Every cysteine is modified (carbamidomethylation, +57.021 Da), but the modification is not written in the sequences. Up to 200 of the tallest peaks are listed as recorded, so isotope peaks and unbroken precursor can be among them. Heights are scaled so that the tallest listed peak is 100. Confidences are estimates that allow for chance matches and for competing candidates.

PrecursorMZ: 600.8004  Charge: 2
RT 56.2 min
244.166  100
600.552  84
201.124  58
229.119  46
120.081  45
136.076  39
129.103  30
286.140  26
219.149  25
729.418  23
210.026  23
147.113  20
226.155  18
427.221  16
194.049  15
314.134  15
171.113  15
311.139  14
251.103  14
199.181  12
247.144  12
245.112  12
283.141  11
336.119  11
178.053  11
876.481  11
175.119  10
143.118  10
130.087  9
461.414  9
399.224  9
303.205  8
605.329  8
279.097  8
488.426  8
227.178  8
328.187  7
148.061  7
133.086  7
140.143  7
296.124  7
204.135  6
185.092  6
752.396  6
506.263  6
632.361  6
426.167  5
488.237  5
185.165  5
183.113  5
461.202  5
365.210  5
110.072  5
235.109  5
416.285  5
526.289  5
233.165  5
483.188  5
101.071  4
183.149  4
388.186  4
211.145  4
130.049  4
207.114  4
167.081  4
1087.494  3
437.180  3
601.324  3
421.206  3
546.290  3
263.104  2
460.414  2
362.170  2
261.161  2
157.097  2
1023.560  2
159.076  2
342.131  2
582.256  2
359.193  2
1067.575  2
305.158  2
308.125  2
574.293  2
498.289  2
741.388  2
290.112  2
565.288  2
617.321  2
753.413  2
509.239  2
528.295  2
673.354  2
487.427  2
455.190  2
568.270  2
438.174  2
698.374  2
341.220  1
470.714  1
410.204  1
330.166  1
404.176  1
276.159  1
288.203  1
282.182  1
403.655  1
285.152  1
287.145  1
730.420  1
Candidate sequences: {"LGDYFVFDPK": 0.99}
Mass error: -0.0 ppm; Cleavages seen: 8 of 9; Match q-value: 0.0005; Source protein: Protein diaphanous homolog 1 (Diaph1, O08808); Species: Mus musculus; Neutral mass: 1199.586 Da; Cleavage: one end was not made by the enzyme; Residues the ladder does not order: L1-G2
Fragment assignments: 147.113 (y(1)), 244.166 (y(2)), 359.193 (y(3)), 506.263 (y(4)), 605.329 (y(5)), 752.396 (y(6)), 171.113 (b(2)), 286.140 (b(3)), 129.103 (y(1)-H2O), 130.087 (y(1)-NH3), 226.155 (y(2)-H2O), 143.118 (a(2)), 336.119 (internal GDY), 362.170 (internal VFD), 426.167 (internal DYF), 483.188 (internal GDYF), 509.239 (internal FVFD), 120.081 (immonium F), 136.076 (immonium Y), 287.145 (b(3) 13C)

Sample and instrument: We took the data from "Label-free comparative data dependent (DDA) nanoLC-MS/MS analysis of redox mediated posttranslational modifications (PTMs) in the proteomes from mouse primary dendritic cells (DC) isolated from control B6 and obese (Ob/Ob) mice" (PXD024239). The origin of the sample is Mus musculus. Enzyme: trypsin. Data acquired on Q Exactive HF.